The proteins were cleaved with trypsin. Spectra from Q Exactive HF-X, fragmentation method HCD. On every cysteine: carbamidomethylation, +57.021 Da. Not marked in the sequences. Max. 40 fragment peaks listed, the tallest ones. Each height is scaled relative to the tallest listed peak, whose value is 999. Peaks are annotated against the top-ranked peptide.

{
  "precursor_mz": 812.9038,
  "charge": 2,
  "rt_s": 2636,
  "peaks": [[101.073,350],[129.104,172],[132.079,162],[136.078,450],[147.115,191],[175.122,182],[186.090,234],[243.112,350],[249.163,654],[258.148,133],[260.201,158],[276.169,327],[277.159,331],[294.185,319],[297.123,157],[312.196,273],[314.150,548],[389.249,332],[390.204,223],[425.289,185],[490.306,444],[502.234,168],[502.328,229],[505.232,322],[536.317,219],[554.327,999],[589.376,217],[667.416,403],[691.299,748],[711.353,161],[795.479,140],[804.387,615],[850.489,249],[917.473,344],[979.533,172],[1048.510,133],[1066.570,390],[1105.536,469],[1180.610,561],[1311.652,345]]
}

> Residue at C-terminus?
The residue is arginine (R).

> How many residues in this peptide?
Its length is 14 residues.

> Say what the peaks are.
* 175.122 = y1
* 276.169 = y2
* 490.306 = y4
* 589.376 = y5
* 850.489 = y7
* 979.533 = y8
* 1066.570 = y9
* 1180.610 = y10
* 1311.652 = y11
* 186.090 = b2
* 314.150 = b3
* 711.353 = y12-H2O^2+
* 297.123 = b3-NH3
* 804.387 = prec-NH3^2+
* 101.073 = imm. Q

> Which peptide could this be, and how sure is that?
{"ANQMNSENFVTITR": "99%"}